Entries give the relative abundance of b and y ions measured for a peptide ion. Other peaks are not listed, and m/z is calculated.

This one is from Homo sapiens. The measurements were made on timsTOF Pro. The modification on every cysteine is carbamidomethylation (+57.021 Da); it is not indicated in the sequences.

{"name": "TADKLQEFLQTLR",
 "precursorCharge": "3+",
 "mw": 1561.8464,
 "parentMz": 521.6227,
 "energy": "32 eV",
 "ms2": [[389.251, 999, "y3"], [416.214, 722, "b4"], [517.309, 562, "y4"], [529.298, 410, "b5"], [630.393, 660, "y5"], [657.357, 419, "b6"], [777.462, 910, "y6"], [786.399, 401, "b7"], [906.504, 518, "y7"], [1034.563, 571, "y8"], [1046.552, 473, "b9"], [1147.647, 455, "y9"]]}

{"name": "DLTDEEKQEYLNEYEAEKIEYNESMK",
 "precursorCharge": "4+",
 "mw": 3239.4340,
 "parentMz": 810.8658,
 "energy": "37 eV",
 "ms2": [[278.153, 38, "y2"], [330.166, 428, "b3"], [365.185, 368, "y3"], [445.193, 38, "b4"], [571.282, 284, "y9^2"], [608.271, 38, "y5"], [626.272, 461, "b10^2"], [671.321, 440, "y11^2"], [703.278, 300, "b6"], [771.334, 292, "y6"], [804.357, 999, "b13^2"], [817.374, 245, "y13^2"], [881.896, 313, "y14^2"], [900.377, 165, "y7"], [938.917, 847, "y15^2"], [995.459, 398, "y16^2"], [1013.461, 275, "y8"], [1076.991, 318, "y17^2"], [1088.474, 233, "b9"], [1141.556, 190, "y9"], [1205.541, 51, "y19^2"], [1235.561, 368, "b20^2"], [1251.538, 182, "b10"]]}

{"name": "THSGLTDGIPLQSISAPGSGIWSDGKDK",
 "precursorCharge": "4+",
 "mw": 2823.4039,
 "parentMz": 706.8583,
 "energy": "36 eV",
 "ms2": [[262.140, 556, "y2"], [383.167, 436, "b4"], [447.256, 526, "y4"], [562.283, 676, "y5"], [575.280, 68, "y11^2"], [597.299, 315, "b6"], [623.807, 924, "y12^2"], [649.315, 691, "y6"], [654.333, 451, "b13^2"], [712.326, 443, "b7"], [769.348, 683, "b8"], [835.394, 646, "y7"], [866.929, 721, "y17^2"], [882.432, 999, "b9"], [948.479, 496, "y8"], [1005.500, 458, "y9"], [1092.568, 353, "b11"], [1149.553, 150, "y11"]]}

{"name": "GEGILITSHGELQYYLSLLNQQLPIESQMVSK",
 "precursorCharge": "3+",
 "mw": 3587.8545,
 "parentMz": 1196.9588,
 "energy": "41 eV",
 "ms2": [[234.145, 356, "y2"], [547.777, 648, "b11^2"], [583.345, 707, "b6"], [592.312, 383, "y5"], [679.344, 383, "y6"], [694.366, 972, "y12^2"], [751.388, 821, "y13^2"], [808.387, 248, "y7"], [864.472, 491, "y15^2"], [907.988, 421, "y16^2"], [908.484, 486, "b9"], [964.530, 594, "y17^2"], [1018.524, 54, "y9"], [1044.554, 697, "b19^2"], [1101.576, 583, "b20^2"], [1127.593, 416, "y19^2"], [1131.608, 275, "y10"], [1165.605, 330, "b21^2"], [1191.622, 999, "y20^2"], [1229.634, 481, "b22^2"], [1259.666, 173, "y11"], [1387.725, 297, "y12"], [1501.768, 416, "y13"]]}

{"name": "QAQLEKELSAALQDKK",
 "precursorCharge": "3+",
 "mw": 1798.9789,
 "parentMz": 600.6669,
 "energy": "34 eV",
 "ms2": [[259.650, 51, "y4^2"], [275.208, 337, "y2"], [316.192, 617, "y5^2"], [328.162, 451, "b3"], [390.235, 263, "y3"], [441.246, 519, "b4"], [518.293, 263, "y4"], [570.288, 365, "b5"], [615.856, 754, "y11^2"], [631.377, 337, "y5"], [680.378, 228, "y12^2"], [698.383, 320, "b6"], [702.414, 223, "y6"], [773.452, 200, "y7"], [800.949, 491, "y14^2"], [827.426, 308, "b7"], [827.444, 348, "b15^2"], [836.467, 999, "y15^2"], [860.484, 582, "y8"], [973.568, 480, "y9"], [1098.579, 531, "b10"], [1102.610, 291, "y10"]]}

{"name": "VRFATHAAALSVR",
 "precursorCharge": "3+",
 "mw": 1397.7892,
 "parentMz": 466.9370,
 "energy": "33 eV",
 "ms2": [[356.698, 697, "b6^2"], [361.219, 436, "y3"], [392.217, 999, "b7^2"], [463.254, 563, "b9^2"], [474.282, 394, "b4"], [545.341, 570, "y5"], [575.330, 373, "b5"], [616.378, 471, "y6"], [687.415, 457, "y7"], [712.389, 535, "b6"]]}

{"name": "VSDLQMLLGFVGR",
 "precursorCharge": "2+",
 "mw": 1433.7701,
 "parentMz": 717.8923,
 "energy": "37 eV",
 "ms2": [[302.135, 568, "b3"], [331.209, 318, "y3"], [415.219, 363, "b4"], [478.277, 409, "y4"], [535.299, 999, "y5"], [543.277, 598, "b5"], [648.383, 159, "y6"], [674.318, 447, "b6"], [761.467, 379, "y7"], [787.402, 288, "b7"], [892.507, 651, "y8"], [1020.566, 613, "y9"], [1133.650, 560, "y10"], [1248.677, 250, "y11"]]}

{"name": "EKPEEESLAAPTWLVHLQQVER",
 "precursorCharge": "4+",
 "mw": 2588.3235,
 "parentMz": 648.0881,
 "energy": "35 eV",
 "ms2": [[484.240, 194, "b4"], [504.783, 314, "y8^2"], [507.243, 346, "b9^2"], [531.289, 208, "y4"], [561.325, 350, "y9^2"], [654.365, 999, "y10^2"], [659.347, 166, "y5"], [704.888, 321, "y11^2"], [742.325, 240, "b6"], [753.415, 230, "y12^2"], [772.431, 254, "y6"], [788.933, 339, "y13^2"], [824.452, 357, "y14^2"], [829.357, 307, "b7"], [840.928, 138, "b15^2"], [909.490, 124, "y7"], [942.441, 332, "b8"], [989.031, 208, "y17^2"], [1008.559, 325, "y8"], [1013.479, 173, "b9"], [1121.643, 233, "y9"]]}

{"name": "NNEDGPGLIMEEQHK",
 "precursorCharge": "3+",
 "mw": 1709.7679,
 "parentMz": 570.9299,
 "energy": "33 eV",
 "ms2": [[284.172, 978, "y2"], [412.230, 617, "y3"], [541.273, 776, "y4"], [591.303, 606, "y10^2"], [619.814, 627, "y11^2"], [670.315, 468, "y5"], [797.342, 383, "b8"], [801.356, 584, "y6"], [914.440, 999, "y7"]]}

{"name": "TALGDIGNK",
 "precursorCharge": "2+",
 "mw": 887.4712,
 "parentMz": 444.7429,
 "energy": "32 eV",
 "ms2": [[261.156, 999, "y2"], [318.177, 922, "y3"], [546.288, 277, "y5"], [603.310, 569, "y6"], [716.394, 592, "y7"]]}

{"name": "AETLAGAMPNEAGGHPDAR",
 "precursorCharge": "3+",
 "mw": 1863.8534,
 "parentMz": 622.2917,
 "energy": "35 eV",
 "ms2": [[302.135, 603, "b3"], [355.172, 999, "y7^2"], [390.691, 707, "y8^2"], [458.236, 428, "y4"], [560.760, 830, "y11^2"], [595.295, 396, "y5"], [709.338, 688, "y7"], [780.375, 123, "y8"], [782.370, 376, "y16^2"], [909.417, 402, "y9"], [1023.460, 279, "y10"], [1120.513, 71, "y11"]]}

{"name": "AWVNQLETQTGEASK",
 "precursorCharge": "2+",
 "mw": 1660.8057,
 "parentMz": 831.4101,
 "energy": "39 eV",
 "ms2": [[258.124, 999, "b2"], [357.192, 703, "b3"], [434.225, 574, "y4"], [471.235, 324, "b4"], [491.246, 472, "y5"], [592.294, 647, "y6"], [599.294, 398, "b5"], [712.378, 675, "b6"], [720.352, 333, "y7"], [821.400, 657, "y8"], [841.420, 647, "b7"], [950.443, 647, "y9"], [1063.527, 703, "y10"], [1191.585, 472, "y11"], [1305.628, 398, "y12"], [1404.697, 592, "y13"]]}